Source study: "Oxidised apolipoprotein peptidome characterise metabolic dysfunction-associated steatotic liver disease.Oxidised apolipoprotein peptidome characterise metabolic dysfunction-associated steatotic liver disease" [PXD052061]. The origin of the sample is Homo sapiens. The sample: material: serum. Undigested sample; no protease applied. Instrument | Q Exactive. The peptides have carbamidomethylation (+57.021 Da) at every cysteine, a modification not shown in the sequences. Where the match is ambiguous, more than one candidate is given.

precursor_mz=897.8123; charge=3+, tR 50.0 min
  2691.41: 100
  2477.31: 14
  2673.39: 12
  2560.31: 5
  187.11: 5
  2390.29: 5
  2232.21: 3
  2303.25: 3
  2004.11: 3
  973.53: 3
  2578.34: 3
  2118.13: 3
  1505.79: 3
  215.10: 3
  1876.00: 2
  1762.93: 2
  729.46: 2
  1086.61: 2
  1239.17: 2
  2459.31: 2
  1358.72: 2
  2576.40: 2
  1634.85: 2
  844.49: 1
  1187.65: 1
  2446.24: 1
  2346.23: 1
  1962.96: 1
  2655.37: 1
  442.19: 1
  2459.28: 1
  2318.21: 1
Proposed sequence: DVSSALDKLKEFGNTLEDKARELI, probability 0.99
Modified residues: none
Molecular formula: C117H195N31O41
Precursor mass error: +0.9 ppm
Cleavages seen: 18 of 23
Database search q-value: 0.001
Fragment matches:
729.46	y6+
844.49	y7+
973.53	y8+
1086.61	y9+
1187.65	y10+
1358.72	y12+
1505.79	y13+
1634.85	y14+
1762.93	y15+
1876.00	y16+
2004.11	y17+
2232.21	y19+
2303.25	y20+
2390.29	y21+
2477.31	y22+
1239.17	y22++
2576.40	y23+
215.10	b2+
1962.96	b18+
2318.21	b21+
2560.31	b23+
2459.31	y22-H2O+
442.19	b5-H2O+
187.11	a2+
2691.41	p+